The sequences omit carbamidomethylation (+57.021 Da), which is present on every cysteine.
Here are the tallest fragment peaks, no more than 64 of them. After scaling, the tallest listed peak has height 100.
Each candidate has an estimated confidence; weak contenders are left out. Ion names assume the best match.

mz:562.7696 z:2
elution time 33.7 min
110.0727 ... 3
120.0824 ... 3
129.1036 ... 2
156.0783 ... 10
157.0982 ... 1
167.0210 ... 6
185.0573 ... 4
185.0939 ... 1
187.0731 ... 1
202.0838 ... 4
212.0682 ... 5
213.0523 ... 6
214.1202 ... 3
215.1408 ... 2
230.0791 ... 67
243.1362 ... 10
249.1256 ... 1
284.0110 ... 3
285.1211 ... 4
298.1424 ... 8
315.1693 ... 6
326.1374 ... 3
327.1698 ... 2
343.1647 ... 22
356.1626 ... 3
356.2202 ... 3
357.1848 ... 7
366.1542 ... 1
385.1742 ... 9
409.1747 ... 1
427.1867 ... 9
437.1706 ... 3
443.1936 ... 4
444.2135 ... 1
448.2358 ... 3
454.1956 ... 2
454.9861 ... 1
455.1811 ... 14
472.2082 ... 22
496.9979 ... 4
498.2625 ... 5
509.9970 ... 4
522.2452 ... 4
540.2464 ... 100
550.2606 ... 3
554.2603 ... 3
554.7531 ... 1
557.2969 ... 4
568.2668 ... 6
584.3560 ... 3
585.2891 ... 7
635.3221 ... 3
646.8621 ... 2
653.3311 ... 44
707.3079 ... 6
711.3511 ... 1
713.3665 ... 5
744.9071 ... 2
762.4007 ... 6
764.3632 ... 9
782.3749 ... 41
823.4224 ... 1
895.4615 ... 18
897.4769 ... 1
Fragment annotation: 540.2464 y5+, 230.0791 b2+, 653.3311 y6+, 782.3749 y7+, 472.2082 b4+, 343.1647 b3+, 895.4615 y8+, 455.1811 b4-NH3+, 243.1362 internal LE, 156.0783 y1+, 385.1742 internal PSAE, 764.3632 y7-H2O+, 585.2891 b5+, 568.2668 b5-NH3+, 315.1693 a3+, 213.0523 b2-NH3+, 212.0682 b2-H2O+, 202.0838 a2+, 557.2969 a5+, 443.1936 y4+, 285.1211 y2+, 635.3221 y6-H2O+, 356.2202 internal LEL, 554.2603 parent-NH3++, 448.2358 y8++, 356.1626 y3+, 326.1374 b3-NH3+, 110.0727 H immonium, 327.1698 y6++, 454.1956 b4-H2O+, 215.1408 internal LE-CO, 444.2135 a4+, 157.0982 internal PS-CO, 185.0939 internal PS
Interpretation: DNLELPSAEH
Reliability: high
Next best: n/a
Chemical formula: C47H73N13O19
Calculated monoisotopic mass: 1123.5146 Da
Error: +9.0 ppm
Matched intensity: 81%
Bond coverage: 8 of 9
From protein: Splicing factor ESS-2 homolog (ESS2, Q96DF8)
Residues: 194-203
Taxon: Homo sapiens
Order not shown by the fragments: D1-N2

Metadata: Organism of origin: Homo sapiens. Frag. method: HCD.